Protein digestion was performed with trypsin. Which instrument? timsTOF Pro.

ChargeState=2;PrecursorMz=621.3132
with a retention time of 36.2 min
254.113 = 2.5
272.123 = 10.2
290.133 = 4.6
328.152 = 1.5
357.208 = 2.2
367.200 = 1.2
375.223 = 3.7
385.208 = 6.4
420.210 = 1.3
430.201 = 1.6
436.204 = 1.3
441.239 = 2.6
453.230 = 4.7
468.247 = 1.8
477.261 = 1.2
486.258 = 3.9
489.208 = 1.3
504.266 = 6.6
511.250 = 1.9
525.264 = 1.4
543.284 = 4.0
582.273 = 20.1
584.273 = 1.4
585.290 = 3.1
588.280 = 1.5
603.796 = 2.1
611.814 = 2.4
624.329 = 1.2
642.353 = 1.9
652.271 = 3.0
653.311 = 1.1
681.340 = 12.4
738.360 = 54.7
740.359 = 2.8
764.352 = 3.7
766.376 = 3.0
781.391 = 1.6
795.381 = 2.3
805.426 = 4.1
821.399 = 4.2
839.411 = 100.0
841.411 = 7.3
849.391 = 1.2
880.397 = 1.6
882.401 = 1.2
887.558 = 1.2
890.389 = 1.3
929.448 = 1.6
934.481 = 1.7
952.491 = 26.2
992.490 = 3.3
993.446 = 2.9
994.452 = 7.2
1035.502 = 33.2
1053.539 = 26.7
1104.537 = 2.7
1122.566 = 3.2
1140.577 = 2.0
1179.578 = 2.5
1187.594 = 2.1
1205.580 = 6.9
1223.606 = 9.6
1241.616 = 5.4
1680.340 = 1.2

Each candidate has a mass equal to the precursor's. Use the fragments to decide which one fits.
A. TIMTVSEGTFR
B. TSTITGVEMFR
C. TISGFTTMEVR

Answer B: TSTITGVEMFR. Matched fragment ions of the b and y series: 1 for A, 11 for B and 2 for C.

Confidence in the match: 0.99
Labelled peaks: y7 839.411, y6 738.360, y9 1053.539, y8 952.491, y4 582.273, y5 681.340, b3-H2O 272.123, b5 504.266, b4-H2O 385.208, parent 1241.616, y3 453.230, b3 290.133, y7-H2O 821.399, b6-H2O 543.284, b5-H2O 486.258, y10-H2O 1122.566, y10 1140.577, b7-H2O 642.353, y8-H2O 934.481, y3-NH3 436.204, y7++ 420.210